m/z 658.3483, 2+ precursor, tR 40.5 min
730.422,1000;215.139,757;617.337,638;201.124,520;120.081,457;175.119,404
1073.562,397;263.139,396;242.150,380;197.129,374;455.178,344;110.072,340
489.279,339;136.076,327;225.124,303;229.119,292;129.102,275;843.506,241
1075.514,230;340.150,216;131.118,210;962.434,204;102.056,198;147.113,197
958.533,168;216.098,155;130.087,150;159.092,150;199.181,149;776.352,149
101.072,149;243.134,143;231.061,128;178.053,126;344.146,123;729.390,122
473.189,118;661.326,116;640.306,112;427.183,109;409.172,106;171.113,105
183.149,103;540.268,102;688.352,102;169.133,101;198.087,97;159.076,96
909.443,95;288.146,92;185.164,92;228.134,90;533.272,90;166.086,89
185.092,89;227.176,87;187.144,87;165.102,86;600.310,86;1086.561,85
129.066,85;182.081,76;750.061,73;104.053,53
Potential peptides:
1. ELDDIIQSQVR 99%
Theoretical neutral mass: 1314.6779 Da | Precursor error: +3.1 ppm | Bond coverage: 7 of 10 | Precursor neutral mass: 1314.682 Da
Fragment assignments: y6 = 730.42, a2 = 215.14, y5 = 617.34, internal-LD-28 = 201.12, y1 = 175.12, y9 = 1073.56, internal-IQ = 242.15, b4-18 = 455.18, y4 = 489.28, b2-18 = 225.12, internal-LD = 229.12, y7 = 843.51, b3-18 = 340.15, a1 = 102.06, y8 = 958.53, internal-QS = 216.10, internal-II-28 = 199.18, Imm-Q = 101.07, b2 = 243.13, internal-DD = 231.06, internal-LDD = 344.15, b4 = 473.19, internal-QS-18 = 198.09, internal-QV = 228.13, internal-II = 227.18, y5-17 = 600.31

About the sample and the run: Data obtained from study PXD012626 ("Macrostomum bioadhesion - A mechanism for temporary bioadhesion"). Sample from Macrostomum lignano. Sample conditions: strain: DV1; material: tail tissue; extract: deglycosylated. Enzymatic digestion was performed using trypsin. Fragmentation was carried out by HCD, with Q Exactive as the instrument.